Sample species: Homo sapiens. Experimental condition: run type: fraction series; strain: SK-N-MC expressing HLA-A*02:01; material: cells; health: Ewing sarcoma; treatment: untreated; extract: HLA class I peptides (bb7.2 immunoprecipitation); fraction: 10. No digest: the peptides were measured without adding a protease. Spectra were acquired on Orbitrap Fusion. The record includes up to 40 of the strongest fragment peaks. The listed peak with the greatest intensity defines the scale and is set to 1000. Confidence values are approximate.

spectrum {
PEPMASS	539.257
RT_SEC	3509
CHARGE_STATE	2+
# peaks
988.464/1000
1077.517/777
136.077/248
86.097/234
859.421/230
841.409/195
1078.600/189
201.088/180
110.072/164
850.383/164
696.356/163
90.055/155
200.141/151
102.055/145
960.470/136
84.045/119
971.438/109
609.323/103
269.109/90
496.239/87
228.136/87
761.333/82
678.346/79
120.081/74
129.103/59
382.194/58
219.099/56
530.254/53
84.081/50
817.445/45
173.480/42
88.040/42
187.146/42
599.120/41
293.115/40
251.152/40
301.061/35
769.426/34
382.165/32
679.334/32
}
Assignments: y1 +A at 90.055; y2 +E at 219.099; y3 +Y at 382.165; y7 at 850.383; b2 +NL at 228.136; b4 +MH at 496.239; b5 +I at 609.323; b6 +S at 696.356; b7 +Y at 859.421; b8 +E at 988.464; y2-H2O at 201.088; b6-H2O at 678.346; b6-NH3 at 679.334; b7-H2O at 841.409; b8-NH3 at 971.438; a2 at 200.141; a8 at 960.470; p-H2O^2 at 530.254; p at 1077.517; internal HI at 251.152; internal MH at 269.109; internal YE at 293.115; internal LMH at 382.194; immonium E-H2O at 84.045; immonium L/I at 86.097; immonium E at 102.055; immonium H at 110.072; immonium Y at 136.077
Putative IDs: {"NLMHISYEA": "99%"}
Elemental formula: C47H72N12O15S; Calculated monoisotopic mass: 1076.4961 Da; Precursor neutral mass: 1076.499 Da; Order not shown by the fragments: N1-L2, M3-H4